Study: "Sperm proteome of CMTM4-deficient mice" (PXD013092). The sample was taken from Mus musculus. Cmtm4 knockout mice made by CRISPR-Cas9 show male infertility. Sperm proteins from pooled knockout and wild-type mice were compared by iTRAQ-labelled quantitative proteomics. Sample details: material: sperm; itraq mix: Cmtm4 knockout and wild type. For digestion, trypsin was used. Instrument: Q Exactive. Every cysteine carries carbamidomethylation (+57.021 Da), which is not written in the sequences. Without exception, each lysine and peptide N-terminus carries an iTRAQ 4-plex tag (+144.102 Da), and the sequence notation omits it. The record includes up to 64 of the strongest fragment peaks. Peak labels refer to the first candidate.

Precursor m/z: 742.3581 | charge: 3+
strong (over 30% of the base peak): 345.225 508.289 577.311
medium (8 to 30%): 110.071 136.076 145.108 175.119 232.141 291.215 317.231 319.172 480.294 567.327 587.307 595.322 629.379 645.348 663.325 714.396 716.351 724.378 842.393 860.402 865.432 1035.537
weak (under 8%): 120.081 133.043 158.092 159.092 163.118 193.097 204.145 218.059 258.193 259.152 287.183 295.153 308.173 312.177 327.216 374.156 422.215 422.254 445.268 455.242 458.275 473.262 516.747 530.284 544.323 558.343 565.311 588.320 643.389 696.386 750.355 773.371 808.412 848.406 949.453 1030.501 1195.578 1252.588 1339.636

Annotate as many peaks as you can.
y1 175.119, y2 312.177, y4 588.320, y5 645.348, y6 808.412, y7 865.432, y9 1035.537, y10 1195.578, y11 1252.588, y16^2 848.406, b2 287.183, b3 473.262, b4 530.284, b5 587.307, b6 716.351, b7 773.371, b8 860.402, b10 1030.501, y1-NH3 158.092, y2-NH3 295.153, b8-H2O 842.393, a3 445.268, immonium H 110.071, immonium C(cam) 133.043, immonium Y 136.076, immonium W 159.092, cleaved tag 145.108

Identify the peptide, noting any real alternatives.
AAWGGEGSLGCGIGYGYLHR
P(correct): 99%

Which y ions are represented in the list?
y1, y2, y4, y5, y6, y7, y9, y10, y11 and y16.

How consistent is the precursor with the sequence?
The deviation from the calculated m/z of 742.3608 is -3.6 ppm.

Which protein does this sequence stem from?
Golgi reassembly-stacking protein 1 (Gorasp1, Q91X51), residues 181 to 200.

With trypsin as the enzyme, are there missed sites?
No site was missed.